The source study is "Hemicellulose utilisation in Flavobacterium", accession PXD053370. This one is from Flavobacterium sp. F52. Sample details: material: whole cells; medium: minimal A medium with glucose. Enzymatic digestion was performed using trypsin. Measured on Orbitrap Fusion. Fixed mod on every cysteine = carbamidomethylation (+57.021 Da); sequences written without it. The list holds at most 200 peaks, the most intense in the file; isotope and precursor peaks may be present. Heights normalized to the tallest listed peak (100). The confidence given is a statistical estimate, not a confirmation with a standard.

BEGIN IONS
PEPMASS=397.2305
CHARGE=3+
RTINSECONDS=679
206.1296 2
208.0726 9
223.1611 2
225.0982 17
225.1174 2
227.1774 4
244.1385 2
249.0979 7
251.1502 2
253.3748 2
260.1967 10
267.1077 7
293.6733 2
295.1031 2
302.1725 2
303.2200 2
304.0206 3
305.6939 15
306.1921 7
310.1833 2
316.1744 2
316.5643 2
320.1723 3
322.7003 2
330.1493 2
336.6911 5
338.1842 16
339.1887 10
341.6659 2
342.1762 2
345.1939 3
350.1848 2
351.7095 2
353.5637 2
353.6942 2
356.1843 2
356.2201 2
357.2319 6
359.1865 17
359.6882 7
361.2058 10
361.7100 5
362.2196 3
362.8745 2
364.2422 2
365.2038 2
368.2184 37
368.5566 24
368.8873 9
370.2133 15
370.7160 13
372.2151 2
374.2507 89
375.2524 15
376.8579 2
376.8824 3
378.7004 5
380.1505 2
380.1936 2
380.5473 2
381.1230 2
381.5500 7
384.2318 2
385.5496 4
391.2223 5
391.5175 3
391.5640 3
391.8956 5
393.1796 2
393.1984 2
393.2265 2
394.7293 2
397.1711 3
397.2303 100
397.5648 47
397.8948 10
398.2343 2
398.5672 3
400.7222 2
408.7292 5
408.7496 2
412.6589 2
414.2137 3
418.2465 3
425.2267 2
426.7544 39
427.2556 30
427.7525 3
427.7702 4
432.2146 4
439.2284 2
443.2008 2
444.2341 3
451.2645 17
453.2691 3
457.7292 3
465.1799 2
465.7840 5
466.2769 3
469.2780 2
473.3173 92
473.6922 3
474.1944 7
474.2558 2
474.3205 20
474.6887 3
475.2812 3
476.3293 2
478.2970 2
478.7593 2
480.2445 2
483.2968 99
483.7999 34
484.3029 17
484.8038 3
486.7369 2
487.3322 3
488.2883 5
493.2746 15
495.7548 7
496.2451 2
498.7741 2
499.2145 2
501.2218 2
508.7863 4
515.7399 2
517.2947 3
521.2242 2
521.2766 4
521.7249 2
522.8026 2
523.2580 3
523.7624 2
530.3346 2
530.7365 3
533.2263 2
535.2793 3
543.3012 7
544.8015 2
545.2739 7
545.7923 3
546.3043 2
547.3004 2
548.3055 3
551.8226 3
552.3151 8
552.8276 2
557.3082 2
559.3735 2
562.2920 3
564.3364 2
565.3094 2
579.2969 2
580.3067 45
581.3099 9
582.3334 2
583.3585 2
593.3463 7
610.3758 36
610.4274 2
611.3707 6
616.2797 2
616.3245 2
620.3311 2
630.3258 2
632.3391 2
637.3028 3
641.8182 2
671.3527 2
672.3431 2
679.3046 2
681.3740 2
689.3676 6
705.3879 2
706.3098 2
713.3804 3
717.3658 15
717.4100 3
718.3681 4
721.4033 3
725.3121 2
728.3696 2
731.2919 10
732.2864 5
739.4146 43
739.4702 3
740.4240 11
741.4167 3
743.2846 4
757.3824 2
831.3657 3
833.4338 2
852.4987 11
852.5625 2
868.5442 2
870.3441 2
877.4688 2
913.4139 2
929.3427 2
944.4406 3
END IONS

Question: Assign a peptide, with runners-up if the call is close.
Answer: SHLLEHVAKR
Reliability: very high

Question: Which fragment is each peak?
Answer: 225.0982: b2 | 249.0979: internal EH-H2O | 251.1502: internal HL | 267.1077: internal EH | 305.6939: y5²⁺ | 310.1833: a3 | 320.1723: b3-H2O | 338.1842: b3 | 350.1848: b6-H2O²⁺ | 359.1865: b6²⁺ | 359.6882: b6²⁺ iso1 | 361.2058: y6-H2O²⁺ | 361.7100: y6-H2O²⁺ iso1 | 368.2184: y9³⁺ | 368.5566: y9³⁺ iso1 | 368.8873: y9³⁺ iso2 | 370.2133: y6²⁺ | 370.7160: y6²⁺ iso1 | 374.2507: y3 | 375.2524: y3 iso1 | 380.1936: internal LEH | 391.2223: p-H2O³⁺ | 397.2303: p³⁺ | 397.5648: p³⁺ iso1 | 418.2465: y7-NH3²⁺ | 426.7544: y7²⁺ | 427.2556: y7²⁺ iso1 | 444.2341: b8²⁺ | 451.2645: b4 | 473.3173: y4 | 483.2968: y8²⁺ | 483.7999: y8²⁺ iso1 | 484.3029: y8²⁺ iso2 | 484.8038: y8²⁺ iso3 | 493.2746: internal HLLE | 551.8226: y9²⁺ | 552.3151: a5 | 562.2920: b5-H2O | 580.3067: b5 | 581.3099: b5 iso1 | 593.3463: y5-NH3 | 610.3758: y5 | 689.3676: a6 | 717.3658: b6 | 718.3681: b6 iso1 | 721.4033: y6-H2O | 739.4146: y6 | 740.4240: y6 iso1 | 852.4987: y7